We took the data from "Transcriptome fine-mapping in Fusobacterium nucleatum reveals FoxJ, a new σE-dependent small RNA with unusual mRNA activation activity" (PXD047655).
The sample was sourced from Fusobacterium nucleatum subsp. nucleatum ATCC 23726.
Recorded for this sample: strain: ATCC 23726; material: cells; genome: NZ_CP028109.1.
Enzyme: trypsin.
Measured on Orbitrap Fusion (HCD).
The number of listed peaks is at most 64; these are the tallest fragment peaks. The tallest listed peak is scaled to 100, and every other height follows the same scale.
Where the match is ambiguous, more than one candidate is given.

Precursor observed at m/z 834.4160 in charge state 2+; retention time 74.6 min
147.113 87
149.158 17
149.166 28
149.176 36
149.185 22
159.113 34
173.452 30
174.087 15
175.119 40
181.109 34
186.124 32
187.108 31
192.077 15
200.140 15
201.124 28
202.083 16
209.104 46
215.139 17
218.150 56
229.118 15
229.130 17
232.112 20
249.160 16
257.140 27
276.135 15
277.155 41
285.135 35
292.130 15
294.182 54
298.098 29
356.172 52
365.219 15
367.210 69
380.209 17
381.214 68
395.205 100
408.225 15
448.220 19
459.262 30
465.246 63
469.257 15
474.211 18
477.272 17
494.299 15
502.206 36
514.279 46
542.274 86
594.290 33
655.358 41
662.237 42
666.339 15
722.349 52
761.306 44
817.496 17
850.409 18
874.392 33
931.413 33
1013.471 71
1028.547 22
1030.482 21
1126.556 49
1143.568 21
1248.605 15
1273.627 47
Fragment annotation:
- y1 +K, 147.11
- y2 +F, 294.18
- y3 +N, 408.23
- y4 +G, 465.25
- y5 +E, 594.29
- y7 +GA, 722.35
- y8 +Q, 850.41
- y9 +Y, 1013.47
- y10 +I, 1126.56
- y11 +F, 1273.63
- b2 +SV, 187.11
- b4 +AH, 395.21
- b5 +F, 542.27
- b6 +I, 655.36
- y2-NH3, 277.16
- y4-NH3, 448.22
- a2, 159.11
- a4, 367.21
- a5, 514.28
- internal AHF, 356.17
- internal AHFI, 469.26
Ranked matches: {"SVAHFIYQGAEGNFK": "99%"}
Chemical formula: C77H110N20O22
Precursor error: +4.2 ppm
Explained intensity: 48%
Bonds covered: 11 of 14
Taxon: Fusobacterium nucleatum
Measured neutral mass: 1666.817 Da
Cleavage: one end was not made by the enzyme